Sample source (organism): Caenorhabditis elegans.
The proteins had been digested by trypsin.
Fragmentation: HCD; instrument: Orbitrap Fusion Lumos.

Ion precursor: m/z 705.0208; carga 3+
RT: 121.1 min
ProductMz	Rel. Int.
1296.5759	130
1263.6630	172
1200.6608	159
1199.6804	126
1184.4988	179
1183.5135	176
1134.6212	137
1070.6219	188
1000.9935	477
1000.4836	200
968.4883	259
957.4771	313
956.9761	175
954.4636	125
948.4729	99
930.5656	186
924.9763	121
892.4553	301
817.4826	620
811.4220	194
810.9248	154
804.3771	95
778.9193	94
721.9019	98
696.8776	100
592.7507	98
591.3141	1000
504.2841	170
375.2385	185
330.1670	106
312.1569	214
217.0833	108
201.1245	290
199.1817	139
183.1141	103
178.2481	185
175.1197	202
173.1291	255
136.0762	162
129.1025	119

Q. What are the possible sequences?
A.
#1 LSEYNDKEGM[Oxidation]ILLSELSR, very strong

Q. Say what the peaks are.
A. 591.3141 is y5; 817.4826 is y7; 957.4771 is y16++ M+1; 892.4553 is y15++; 201.1245 is b2; 968.4883 is y17-CH4SO++; 173.1291 is a2; 312.1569 is b3-H2O; 175.1197 is y1; 1000.4836 is y17++; 811.4220 is y14++ M+1; 1070.6219 is y10-CH4SO; 930.5656 is y8; 375.2385 is y3; 1183.5135 is b10; 956.9761 is y16++; 1263.6630 is y11; 504.2841 is y4; 136.0762 is imm. Y; 810.9248 is y14++; 1134.6212 is y10; 1296.5759 is b11; 924.9763 is y16-CH4SO++; 217.0833 is internal-SE; 330.1670 is b3; 183.1141 is b2-H2O; 948.4729 is y16-NH3++; 778.9193 is y14-CH4SO++

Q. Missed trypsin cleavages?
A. 1 skipped, after K7.

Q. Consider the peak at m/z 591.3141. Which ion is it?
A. m/z 591.3141 is y5: the last 5 residues (SELSR), charge 1+.